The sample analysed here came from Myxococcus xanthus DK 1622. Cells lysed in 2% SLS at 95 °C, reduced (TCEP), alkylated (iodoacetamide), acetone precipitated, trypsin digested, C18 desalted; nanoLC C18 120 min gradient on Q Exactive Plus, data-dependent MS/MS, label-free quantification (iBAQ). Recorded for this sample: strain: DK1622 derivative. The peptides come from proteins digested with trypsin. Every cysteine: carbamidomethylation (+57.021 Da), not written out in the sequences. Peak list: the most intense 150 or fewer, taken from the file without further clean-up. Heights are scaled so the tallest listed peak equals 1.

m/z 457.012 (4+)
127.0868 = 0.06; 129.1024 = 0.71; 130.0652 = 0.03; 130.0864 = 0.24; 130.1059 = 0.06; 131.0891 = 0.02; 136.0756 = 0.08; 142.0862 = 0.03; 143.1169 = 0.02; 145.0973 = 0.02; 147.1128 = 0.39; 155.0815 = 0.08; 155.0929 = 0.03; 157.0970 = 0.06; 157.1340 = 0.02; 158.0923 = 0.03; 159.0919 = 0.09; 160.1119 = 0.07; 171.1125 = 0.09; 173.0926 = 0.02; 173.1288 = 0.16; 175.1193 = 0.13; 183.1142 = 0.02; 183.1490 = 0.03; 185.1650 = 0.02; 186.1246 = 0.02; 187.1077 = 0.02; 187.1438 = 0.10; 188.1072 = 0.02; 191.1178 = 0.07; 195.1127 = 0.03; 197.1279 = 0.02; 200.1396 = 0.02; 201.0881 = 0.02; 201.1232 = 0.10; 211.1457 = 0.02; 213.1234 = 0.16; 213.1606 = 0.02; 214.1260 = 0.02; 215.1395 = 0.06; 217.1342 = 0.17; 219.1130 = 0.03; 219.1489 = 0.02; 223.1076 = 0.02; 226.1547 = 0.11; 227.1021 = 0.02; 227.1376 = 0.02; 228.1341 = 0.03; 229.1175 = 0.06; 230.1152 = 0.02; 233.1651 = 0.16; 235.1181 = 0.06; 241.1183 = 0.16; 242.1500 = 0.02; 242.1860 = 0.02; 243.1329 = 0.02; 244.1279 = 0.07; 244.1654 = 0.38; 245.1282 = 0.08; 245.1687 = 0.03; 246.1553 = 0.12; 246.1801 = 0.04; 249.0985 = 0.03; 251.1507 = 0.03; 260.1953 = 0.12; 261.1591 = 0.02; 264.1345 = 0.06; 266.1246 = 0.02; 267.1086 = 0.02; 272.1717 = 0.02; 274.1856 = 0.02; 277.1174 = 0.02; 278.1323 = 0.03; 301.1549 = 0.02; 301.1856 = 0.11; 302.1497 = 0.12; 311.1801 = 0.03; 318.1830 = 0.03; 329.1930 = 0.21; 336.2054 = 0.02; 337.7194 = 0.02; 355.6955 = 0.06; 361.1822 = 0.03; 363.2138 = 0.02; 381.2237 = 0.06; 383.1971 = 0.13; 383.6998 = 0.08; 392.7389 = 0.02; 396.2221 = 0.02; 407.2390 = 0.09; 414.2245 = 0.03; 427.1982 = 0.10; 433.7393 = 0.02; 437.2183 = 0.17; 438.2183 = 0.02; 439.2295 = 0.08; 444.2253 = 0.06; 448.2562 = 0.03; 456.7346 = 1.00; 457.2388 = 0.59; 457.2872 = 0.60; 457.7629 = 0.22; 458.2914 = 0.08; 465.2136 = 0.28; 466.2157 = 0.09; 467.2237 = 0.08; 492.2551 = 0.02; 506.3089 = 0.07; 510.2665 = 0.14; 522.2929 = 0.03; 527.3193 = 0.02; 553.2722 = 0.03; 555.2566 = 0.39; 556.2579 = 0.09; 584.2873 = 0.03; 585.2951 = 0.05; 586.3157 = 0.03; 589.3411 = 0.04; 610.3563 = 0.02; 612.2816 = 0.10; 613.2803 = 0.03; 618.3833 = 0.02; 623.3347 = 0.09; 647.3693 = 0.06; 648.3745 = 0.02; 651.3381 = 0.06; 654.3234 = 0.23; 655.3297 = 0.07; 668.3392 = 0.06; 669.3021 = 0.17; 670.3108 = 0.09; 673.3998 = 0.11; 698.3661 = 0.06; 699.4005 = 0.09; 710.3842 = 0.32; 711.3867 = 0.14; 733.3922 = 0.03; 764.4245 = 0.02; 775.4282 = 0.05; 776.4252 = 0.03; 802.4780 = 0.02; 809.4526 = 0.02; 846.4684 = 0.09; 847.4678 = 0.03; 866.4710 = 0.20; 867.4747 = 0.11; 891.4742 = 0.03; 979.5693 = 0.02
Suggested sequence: LGKDITAFIGVSIEHPK (confidence 0.99)
Mods: none | Monoisotopic mass: 1824.0145 Da | Bond coverage: 11 of 16 | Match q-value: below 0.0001 | Species: Myxococcus xanthus
Interpreted peaks:
mz,ion
147.1128,y1
244.1654,y2
381.2237,y3
191.1178,y3 2+
510.2665,y4
710.3842,y6
355.6955,y6 2+
809.4526,y7
866.4710,y8
433.7393,y8 2+
171.1125,b2
527.3193,b5
699.4005,b7
846.4684,b8
129.1024,y1-H2O
130.0864,y1-NH3
226.1547,y2-H2O
227.1376,y2-NH3
363.2138,y3-H2O
492.2551,y4-H2O
396.2221,b4-H2O
610.3563,b6-H2O
143.1169,a2
244.1279,internal-GVS
318.1830,internal-FIG
467.2237,internal-SIEH
130.1059,y1-H2O 13C
131.0891,y1-NH3 13C
245.1687,y2 13C
711.3867,y6 13C
847.4678,b8 13C
867.4747,y8 13C